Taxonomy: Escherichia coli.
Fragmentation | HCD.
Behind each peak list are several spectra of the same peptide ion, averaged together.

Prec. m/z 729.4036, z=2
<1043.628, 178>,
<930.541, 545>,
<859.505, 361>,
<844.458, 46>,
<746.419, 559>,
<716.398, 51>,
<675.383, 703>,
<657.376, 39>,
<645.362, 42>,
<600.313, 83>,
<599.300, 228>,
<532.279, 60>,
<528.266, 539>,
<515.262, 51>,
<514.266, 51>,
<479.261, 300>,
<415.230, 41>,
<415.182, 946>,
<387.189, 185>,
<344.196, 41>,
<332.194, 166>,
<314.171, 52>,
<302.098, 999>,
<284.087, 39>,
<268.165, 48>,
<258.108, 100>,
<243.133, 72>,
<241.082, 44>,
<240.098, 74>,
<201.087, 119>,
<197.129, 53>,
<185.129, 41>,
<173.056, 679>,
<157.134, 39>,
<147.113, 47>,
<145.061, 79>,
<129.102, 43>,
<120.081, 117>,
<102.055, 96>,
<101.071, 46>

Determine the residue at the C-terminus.
Lysine, symbol K.

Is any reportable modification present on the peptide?
Yep: carbamylation on the N-terminus.

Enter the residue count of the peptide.
Its length is 13 residues.

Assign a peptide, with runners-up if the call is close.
{"[Carbamyl]-EELLAIAPVFGQK": "99%"}

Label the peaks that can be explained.
- imm. Q, 101.071
- imm. E, 102.055
- imm. F, 120.081
- y1-H2O, 129.102
- a1, 145.061
- y1, 147.113
- internal LA-CO, 157.134
- b1, 173.056
- internal LA, 185.129
- internal PV, 197.129
- internal EL, 243.133
- internal APV, 268.165
- b2-H2O, 284.087
- b2, 302.098
- y3, 332.194
- internal PVF, 344.196
- a3, 387.189
- b3, 415.182
- internal APVF, 415.230
- y4, 479.261
- b4, 528.266
- b5, 599.300
- b5 isotope, 600.313
- y6, 675.383
- y7, 746.419
- y8, 859.505
- y9, 930.541
- y10, 1043.628